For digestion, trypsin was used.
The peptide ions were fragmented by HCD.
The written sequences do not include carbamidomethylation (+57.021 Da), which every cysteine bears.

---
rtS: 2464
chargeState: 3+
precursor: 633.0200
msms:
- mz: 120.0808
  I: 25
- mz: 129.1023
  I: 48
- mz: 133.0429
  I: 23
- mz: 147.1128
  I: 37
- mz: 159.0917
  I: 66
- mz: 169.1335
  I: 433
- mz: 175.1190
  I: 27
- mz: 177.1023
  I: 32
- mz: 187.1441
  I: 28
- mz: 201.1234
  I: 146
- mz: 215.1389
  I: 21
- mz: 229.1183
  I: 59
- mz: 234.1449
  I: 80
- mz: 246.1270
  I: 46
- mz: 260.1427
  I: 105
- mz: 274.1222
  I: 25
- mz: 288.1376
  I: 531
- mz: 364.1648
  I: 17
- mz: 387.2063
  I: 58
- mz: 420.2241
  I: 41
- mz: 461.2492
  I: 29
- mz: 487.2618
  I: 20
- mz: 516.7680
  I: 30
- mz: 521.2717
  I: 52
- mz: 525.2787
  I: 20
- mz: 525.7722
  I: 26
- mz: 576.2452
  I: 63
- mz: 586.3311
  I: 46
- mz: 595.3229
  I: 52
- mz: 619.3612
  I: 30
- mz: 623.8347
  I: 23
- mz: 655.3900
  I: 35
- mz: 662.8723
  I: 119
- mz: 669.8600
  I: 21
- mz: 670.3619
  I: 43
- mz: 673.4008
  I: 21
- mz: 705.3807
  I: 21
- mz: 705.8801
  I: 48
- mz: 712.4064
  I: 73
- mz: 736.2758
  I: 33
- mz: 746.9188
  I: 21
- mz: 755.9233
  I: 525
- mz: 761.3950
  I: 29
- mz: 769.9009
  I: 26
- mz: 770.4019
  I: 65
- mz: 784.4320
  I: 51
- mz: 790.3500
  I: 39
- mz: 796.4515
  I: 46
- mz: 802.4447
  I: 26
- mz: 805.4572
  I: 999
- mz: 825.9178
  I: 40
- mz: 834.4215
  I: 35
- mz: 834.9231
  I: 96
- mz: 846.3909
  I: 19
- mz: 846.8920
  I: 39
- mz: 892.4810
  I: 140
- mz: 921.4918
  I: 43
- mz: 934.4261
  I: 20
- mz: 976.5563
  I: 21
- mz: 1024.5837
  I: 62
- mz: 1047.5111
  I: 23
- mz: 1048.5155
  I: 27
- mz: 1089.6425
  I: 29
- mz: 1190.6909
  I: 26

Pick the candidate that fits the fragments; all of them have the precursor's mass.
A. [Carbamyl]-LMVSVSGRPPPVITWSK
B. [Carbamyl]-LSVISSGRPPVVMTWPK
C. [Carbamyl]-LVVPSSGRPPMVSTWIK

A fits best. Matching b and y ions: 12 for A, 2 for B and 1 for C.

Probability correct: 99%
Explained peaks:
129.10 a1
147.11 y1
159.09 immonium W
187.14 int IT-CO
215.14 int IT
234.14 y2
260.14 a2
288.14 b2
387.21 b3
420.22 y3
521.27 y4
525.28 b10-H2O 2+
525.77 b10-NH3 2+
619.36 y11 2+
623.83 b12-NH3 2+
662.87 y12 2+
712.41 y13 2+
746.92 y14-H2O 2+
755.92 y14 2+
796.45 y15-H2O 2+
805.46 y15 2+
1024.58 y9